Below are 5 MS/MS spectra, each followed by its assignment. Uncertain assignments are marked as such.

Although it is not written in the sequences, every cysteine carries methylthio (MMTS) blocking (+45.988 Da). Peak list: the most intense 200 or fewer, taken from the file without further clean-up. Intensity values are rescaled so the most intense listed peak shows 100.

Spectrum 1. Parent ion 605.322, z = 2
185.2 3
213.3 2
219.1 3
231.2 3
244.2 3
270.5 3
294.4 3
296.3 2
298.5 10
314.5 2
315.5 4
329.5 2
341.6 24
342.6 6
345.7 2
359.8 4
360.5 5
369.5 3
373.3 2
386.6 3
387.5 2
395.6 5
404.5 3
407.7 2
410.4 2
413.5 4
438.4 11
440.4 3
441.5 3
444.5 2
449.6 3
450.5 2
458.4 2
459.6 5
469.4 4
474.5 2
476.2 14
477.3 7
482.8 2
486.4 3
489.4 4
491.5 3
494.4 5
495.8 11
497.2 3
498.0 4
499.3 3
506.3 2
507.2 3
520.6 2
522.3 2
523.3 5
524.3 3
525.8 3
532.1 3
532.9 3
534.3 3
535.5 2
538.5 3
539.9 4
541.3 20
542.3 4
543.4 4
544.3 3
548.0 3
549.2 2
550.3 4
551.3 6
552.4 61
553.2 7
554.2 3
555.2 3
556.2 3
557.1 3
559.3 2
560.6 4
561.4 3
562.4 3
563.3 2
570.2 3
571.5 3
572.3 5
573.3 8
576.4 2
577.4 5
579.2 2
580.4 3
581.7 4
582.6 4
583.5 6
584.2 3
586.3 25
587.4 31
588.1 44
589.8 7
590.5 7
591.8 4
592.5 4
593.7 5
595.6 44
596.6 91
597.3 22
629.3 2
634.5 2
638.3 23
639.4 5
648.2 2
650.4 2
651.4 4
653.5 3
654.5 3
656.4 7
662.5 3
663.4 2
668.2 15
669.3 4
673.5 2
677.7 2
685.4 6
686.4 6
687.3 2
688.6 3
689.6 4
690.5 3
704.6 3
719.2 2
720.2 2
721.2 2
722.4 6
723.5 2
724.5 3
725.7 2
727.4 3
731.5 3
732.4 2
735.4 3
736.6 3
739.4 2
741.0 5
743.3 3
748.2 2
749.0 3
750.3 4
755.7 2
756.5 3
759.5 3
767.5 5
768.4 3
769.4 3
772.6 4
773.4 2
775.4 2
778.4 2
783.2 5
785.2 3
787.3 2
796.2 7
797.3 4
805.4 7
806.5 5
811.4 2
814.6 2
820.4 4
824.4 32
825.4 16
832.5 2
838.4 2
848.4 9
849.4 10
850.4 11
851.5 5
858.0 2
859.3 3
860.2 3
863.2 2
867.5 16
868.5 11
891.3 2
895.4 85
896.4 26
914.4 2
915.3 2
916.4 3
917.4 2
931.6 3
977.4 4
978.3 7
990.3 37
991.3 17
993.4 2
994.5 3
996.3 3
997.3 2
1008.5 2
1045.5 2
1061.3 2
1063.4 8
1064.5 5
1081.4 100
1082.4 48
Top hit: KWAWSISGFK
Probability: 99%
Peaks accounted for: y9 = 1081.4; p-H2O++ = 596.6; y8 = 895.4; y9 13C = 1082.4; y7 = 824.4; y8 13C = 896.4; y6 = 638.3; p-NH3++ = 597.3; y9++ = 541.3; y7 13C = 825.4; y6 13C = 639.4; b4 = 572.3; b9-H2O = 1045.5

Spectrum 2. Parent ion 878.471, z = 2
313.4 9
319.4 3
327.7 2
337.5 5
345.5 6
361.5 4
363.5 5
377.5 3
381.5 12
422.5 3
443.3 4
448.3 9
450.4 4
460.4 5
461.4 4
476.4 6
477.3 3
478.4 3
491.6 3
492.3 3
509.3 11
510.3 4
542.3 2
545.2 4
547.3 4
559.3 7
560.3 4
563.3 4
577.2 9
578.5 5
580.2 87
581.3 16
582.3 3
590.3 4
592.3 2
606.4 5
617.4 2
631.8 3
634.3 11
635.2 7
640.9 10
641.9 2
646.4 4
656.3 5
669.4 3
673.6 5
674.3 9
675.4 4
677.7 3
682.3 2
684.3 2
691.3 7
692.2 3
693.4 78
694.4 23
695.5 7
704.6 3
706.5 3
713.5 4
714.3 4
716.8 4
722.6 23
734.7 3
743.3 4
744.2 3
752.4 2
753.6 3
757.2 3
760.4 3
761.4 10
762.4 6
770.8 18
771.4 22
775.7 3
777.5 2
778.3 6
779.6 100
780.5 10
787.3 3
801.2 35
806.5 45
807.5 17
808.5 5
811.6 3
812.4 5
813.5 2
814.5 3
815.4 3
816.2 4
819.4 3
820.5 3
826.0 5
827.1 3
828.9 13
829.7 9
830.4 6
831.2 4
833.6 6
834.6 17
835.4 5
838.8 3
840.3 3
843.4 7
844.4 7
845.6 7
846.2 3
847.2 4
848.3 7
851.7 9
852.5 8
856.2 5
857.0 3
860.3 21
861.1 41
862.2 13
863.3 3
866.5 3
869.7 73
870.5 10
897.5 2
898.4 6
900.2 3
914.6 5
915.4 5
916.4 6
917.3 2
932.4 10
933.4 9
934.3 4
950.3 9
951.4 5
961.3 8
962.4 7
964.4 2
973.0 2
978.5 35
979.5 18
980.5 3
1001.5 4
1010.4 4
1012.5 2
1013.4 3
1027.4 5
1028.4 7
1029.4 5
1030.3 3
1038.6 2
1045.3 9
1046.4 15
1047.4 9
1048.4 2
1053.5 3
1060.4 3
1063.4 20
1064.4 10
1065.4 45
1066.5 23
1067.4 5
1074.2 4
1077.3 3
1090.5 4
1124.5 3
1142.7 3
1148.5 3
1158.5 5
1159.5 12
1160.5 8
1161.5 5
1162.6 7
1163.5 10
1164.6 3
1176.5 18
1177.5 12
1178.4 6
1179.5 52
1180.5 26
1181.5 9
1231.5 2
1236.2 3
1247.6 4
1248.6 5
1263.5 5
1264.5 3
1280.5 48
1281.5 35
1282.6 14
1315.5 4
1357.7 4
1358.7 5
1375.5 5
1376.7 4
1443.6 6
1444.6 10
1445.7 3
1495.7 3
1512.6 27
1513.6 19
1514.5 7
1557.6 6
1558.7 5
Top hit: VVNYTNSTAIIAQHPK
Probability: 99%
Peaks accounted for: y14++ = 779.6; y5 = 580.2; y6 = 693.4; p-H2O++ = 869.7; y11 = 1179.5; y12 = 1280.5; y7 = 806.5; y10 = 1065.4; y12 13C = 1281.5; y9 = 978.5; b14 = 1512.6; y11 13C = 1180.5; y6 13C = 694.4; y13++ = 722.6; y10 13C = 1066.5; b10 = 1063.4; b14 13C = 1513.6; y9 13C = 979.5; b11 = 1176.5; y7 13C = 807.5; y5 13C = 581.3; b10-NH3 = 1046.4; y15++ = 828.9; b11-NH3 = 1159.5; b11 13C = 1177.5; y4 = 509.3; y12++ = 640.9; b10 13C = 1064.4; b7-NH3 = 761.4; b9-H2O = 932.4; b10-NH3 13C = 1047.4; b10-H2O = 1045.3; b6-NH3 = 674.3; b9 = 950.3; b5 = 577.2; b11-NH3 13C = 1160.5; b6 = 691.3; y13 = 1443.6; b7 = 778.3; b7-NH3 13C = 762.4; b11-H2O = 1158.5; b9 13C = 951.4; b13 = 1375.5; b12 = 1247.6; b6-NH3 13C = 675.4; y4 13C = 510.3; b13 13C = 1376.7; b13-H2O = 1357.7; b6 13C = 692.2

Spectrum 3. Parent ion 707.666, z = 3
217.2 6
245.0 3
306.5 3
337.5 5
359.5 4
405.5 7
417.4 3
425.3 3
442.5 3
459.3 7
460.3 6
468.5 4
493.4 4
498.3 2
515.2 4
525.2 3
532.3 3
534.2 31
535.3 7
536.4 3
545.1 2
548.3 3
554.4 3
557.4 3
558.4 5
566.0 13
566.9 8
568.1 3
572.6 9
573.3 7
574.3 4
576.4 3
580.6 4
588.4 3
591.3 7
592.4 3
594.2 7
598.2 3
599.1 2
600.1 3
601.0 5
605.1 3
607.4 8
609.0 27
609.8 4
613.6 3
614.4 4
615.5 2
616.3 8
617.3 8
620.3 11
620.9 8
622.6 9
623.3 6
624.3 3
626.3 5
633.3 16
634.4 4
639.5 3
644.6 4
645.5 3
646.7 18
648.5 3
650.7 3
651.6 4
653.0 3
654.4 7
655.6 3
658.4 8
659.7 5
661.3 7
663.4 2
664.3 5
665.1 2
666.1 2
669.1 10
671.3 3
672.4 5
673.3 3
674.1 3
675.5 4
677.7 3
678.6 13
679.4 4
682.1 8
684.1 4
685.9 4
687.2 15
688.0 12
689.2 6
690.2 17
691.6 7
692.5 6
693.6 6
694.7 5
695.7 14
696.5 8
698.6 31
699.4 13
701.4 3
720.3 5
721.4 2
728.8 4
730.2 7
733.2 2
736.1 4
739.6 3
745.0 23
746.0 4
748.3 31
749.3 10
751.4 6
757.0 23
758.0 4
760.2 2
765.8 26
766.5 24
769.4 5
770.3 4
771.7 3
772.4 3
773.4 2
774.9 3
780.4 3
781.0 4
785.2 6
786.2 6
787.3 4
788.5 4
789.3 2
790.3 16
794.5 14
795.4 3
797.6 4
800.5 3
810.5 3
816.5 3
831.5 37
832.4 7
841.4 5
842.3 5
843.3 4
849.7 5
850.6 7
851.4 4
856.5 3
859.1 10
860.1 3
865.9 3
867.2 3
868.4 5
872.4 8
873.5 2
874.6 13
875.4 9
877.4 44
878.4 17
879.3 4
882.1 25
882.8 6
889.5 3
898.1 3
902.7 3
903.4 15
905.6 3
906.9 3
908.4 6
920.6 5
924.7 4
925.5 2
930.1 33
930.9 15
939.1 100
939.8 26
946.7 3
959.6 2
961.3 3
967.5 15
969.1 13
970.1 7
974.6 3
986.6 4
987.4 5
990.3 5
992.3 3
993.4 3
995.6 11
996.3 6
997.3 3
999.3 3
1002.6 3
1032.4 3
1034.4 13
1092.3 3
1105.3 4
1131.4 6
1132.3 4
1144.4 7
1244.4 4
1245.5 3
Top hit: MLNTMEPAKDIEDVEVMR
Probability: 90%
Peaks accounted for: y16++ = 939.1; y7 = 877.4; y14++ = 831.5; y16-H2O++ = 930.1; y6 = 748.3; y4 = 534.2; y13++ = 765.8; y15++ = 882.1; y13-H2O++ = 757.0; b13++ = 745.0; y7 13C = 878.4; y5 = 633.3; b12++ = 687.2; b14++ = 794.5; y17++ = 995.6; b15++ = 859.1; y6 13C = 749.3; b11++ = 622.6; y5-NH3 = 616.3; b5 = 591.3; y4 13C = 535.3; b6 = 720.3; y5 13C = 634.4; b5 13C = 592.4; b6 13C = 721.4

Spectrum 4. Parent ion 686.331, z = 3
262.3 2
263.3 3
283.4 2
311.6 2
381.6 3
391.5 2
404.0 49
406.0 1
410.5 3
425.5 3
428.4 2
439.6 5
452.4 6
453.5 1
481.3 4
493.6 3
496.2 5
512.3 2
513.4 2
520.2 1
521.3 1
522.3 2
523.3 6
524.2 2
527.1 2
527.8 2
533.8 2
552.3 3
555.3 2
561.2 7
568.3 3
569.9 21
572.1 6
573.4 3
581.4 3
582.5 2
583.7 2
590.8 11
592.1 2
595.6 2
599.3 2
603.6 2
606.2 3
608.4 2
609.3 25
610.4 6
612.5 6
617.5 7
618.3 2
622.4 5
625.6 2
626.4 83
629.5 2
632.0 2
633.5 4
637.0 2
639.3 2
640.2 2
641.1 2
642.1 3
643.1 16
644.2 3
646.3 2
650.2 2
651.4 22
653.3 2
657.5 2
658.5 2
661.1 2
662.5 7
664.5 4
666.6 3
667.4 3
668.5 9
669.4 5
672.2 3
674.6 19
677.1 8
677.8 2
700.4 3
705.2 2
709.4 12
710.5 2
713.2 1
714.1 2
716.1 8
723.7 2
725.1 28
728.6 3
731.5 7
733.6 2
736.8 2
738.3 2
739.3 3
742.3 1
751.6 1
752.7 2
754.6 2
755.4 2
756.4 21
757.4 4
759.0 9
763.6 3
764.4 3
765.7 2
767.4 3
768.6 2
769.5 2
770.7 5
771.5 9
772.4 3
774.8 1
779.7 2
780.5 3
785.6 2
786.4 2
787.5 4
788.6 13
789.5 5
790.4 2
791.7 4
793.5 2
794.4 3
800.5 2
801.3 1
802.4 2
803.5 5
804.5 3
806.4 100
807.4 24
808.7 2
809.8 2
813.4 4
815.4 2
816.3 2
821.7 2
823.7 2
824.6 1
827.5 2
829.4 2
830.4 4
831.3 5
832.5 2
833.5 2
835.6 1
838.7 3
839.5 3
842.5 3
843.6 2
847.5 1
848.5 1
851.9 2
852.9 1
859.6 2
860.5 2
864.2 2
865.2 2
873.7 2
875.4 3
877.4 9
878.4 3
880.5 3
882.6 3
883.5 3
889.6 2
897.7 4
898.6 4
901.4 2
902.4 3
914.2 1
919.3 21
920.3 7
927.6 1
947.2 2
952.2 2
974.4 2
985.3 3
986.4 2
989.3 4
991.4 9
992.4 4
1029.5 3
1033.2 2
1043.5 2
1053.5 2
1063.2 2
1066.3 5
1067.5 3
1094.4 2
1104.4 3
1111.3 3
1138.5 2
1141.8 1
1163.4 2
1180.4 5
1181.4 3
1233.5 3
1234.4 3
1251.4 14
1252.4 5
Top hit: FDFAQFYFNAPSVAASFK
Probability: 99%
Peaks accounted for: y8 = 806.4; b10++ = 626.4; y8++ = 404.0; y13++ = 725.1; b5 = 609.3; y8 13C = 807.4; y12++ = 651.4; b7 = 919.3; b6 = 756.4; y11++ = 569.9; b11++ = 674.6; b10 = 1251.4; y7 = 709.4; b9++ = 590.8; y10 = 991.4; b13-H2O++ = 759.0; y9 = 877.4; b7 13C = 920.3; y5 = 523.3; b5 13C = 610.4; b10 13C = 1252.4; b9 = 1180.4; y10 13C = 992.4; b6 13C = 757.4; b9 13C = 1181.4; y9 13C = 878.4; b7-H2O = 901.4; y5 13C = 524.2; y7 13C = 710.5

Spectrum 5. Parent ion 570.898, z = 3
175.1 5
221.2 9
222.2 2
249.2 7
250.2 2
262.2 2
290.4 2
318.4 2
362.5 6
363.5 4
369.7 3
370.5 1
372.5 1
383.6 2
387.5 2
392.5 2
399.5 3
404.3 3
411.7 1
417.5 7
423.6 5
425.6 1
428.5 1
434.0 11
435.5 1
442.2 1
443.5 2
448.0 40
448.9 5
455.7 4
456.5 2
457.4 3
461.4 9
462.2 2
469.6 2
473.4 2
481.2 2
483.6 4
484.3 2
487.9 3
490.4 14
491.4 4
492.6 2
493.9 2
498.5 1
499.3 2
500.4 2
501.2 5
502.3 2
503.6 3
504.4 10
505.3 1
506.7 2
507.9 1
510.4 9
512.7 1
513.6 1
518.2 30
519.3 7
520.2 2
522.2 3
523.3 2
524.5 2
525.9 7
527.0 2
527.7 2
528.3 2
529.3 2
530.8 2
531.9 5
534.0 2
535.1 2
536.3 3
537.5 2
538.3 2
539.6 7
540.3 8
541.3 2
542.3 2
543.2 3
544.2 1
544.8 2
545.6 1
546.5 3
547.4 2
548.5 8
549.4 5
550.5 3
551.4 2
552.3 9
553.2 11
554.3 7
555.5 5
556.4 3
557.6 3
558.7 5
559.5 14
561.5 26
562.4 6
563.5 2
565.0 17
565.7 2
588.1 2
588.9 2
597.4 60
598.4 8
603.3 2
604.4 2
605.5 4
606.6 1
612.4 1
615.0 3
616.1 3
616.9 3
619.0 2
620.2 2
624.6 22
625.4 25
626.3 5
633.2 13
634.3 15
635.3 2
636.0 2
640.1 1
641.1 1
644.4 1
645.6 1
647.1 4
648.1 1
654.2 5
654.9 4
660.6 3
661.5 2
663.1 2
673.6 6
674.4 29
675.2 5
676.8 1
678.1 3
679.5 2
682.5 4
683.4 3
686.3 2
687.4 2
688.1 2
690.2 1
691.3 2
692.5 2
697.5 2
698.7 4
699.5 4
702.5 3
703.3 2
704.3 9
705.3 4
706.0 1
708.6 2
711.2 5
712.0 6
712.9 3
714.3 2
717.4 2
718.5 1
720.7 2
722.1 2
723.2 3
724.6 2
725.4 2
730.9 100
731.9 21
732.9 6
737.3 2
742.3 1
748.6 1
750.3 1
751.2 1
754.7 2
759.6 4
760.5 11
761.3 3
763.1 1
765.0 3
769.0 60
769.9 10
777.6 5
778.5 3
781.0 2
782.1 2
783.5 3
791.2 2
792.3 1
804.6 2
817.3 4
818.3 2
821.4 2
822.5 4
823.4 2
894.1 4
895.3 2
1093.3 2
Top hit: no confident match

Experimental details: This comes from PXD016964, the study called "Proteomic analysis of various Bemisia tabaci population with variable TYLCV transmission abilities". The sample was obtained from Bemisia tabaci. Sample details: material: whole adult insects; medium: cotton seedlings. Cleavage enzyme: trypsin. Recorded on LTQ Orbitrap Velos. Fragment masses are of low resolution, good to about 0.5 m/z.